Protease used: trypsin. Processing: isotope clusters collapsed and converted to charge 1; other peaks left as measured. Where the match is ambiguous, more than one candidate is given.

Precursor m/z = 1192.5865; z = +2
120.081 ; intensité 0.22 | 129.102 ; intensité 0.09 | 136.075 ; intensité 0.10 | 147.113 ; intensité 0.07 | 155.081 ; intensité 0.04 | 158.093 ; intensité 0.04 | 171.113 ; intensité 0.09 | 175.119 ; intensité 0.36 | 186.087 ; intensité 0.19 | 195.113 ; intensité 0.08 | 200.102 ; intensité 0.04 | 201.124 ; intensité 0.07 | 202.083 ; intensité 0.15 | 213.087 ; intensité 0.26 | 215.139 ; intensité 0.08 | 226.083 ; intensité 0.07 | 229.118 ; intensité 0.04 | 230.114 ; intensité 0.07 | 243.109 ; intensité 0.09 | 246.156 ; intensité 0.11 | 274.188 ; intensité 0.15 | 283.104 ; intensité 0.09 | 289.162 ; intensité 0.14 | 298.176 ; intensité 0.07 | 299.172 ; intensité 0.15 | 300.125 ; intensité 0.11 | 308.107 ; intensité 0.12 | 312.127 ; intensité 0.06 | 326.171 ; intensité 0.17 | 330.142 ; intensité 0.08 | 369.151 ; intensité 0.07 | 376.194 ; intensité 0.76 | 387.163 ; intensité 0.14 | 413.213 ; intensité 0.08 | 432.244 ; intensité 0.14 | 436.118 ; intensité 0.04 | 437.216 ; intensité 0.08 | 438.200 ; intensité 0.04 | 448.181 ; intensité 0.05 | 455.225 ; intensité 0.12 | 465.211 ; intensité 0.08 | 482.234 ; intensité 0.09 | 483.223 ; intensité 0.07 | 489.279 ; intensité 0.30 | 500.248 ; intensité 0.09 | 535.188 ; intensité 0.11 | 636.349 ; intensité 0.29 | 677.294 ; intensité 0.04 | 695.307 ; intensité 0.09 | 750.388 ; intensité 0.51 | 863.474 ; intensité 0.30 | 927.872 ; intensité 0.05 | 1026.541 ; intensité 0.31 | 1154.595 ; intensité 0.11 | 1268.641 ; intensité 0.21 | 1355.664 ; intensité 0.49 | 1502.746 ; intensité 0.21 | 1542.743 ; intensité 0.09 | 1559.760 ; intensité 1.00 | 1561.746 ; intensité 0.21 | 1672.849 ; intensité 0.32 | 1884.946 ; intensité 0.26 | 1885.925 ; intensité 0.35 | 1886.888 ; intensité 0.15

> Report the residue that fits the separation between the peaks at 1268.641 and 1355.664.
Gap of 87.023 observed, consistent with residue mass 87.032 for serine (S).

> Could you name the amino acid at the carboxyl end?
Residue: arginine (R).

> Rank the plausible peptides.
IGQNSPDIGFSNQYLNFISNR
Match probability: 0.99
Runners-up: -

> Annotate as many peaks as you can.
* 120.08 = Imm-F
* 136.08 = Imm-Y
* 158.09 = y1-NH3+
* 171.11 = b2+
* 175.12 = y1+
* 186.09 = internal GQ
* 201.12 = internal IS
* 202.08 = internal NS
* 213.09 = internal PD
* 229.12 = internal DI
* 243.11 = internal QN
* 289.16 = y2+
* 299.17 = b3+
* 326.17 = internal PDI
* 330.14 = internal QNS
* 376.19 = y3+
* 387.16 = internal GQNS
* 413.21 = b4+
* 482.23 = b5-H2O+
* 483.22 = b5-NH3+
* 489.28 = y4+
* 500.25 = b5+
* 636.35 = y5+
* 695.31 = b7-NH3+
* 750.39 = y6+
* 863.47 = y7+
* 1026.54 = y8+
* 1154.60 = y9+
* 1268.64 = y10+
* 1355.66 = y11+
* 1502.75 = y12+
* 1542.74 = y13-NH3+
* 1559.76 = y13+
* 1672.85 = y14+
* 1884.95 = y16+

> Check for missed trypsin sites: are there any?
None present.

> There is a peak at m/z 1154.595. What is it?
m/z 1154.595 is due to y9+, that is, the last 9 residues (QYLNFISNR), charge 1+.

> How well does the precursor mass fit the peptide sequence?
By calculation the m/z is 1192.5851, which means an error of +1.2 ppm.

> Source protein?
SFRICE_002289 (SFRICE_002289, A0A2H1WPJ2, Spodoptera frugiperda), residues 1099 to 1119; it is shared, with other genes numbering 2.